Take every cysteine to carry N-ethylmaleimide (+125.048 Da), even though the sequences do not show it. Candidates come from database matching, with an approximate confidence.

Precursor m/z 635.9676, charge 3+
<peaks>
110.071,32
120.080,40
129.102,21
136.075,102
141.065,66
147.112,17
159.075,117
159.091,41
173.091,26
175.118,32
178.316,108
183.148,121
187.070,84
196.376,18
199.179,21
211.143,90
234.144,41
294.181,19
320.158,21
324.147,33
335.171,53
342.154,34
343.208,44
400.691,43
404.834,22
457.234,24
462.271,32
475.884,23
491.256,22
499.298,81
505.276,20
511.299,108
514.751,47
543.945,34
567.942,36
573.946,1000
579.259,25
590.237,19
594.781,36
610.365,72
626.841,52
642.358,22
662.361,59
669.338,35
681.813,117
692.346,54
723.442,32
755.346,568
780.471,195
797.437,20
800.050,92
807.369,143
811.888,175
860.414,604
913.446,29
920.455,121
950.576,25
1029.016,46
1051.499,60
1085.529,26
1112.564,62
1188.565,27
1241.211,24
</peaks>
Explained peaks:
ion	m/z
y1 +K	147.112
y2 +S	234.144
y5 +SEE	579.259
y6 +L	692.346
y7 +D	807.369
y8 +L	920.455
y9 +M	1051.499
y10 +H	1188.565
y10^2	594.781
y12^2 +SS	681.813
y13^2 +F	755.346
y14^2 +L	811.888
y15^2 +P	860.414
y15^3	573.946
b2 +GE	187.070
y1-H2O	129.102
y3-H2O^2	173.091
a2	159.075
internal PL-CO	183.148
internal PL	211.143
internal PLFSSH	669.338
immonium H	110.071
immonium F	120.080
Plausible peptides:
  GEPLFSSHMLDLSEESK [firm, 99%]
Mods: none
Calculated mass: 1904.8826 Da
Precursor error: -0.9 ppm
Cleavages seen: 12 of 16
Observed mass: 1904.881 Da
Order not fixed by the main ion series: G1-E2, S13-E15
Another precursor seems to contribute: TAFGIGIVPPAAR, 2+, precursor 635.37. Ions: y1 175.118, b3 320.158, y5 511.299, y6 610.365, y8 780.471, y10 950.576

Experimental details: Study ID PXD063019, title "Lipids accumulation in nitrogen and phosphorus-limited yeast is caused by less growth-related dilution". The study covers Yarrowia lipolytica and Rhodotorula toruloides. Recorded for this sample: strain: IFO0880; material: cells; method: label-free data-dependent acquisition, Orbitrap Fusion Lumos. Protein digestion was performed with trypsin. The fragmentation method was HCD.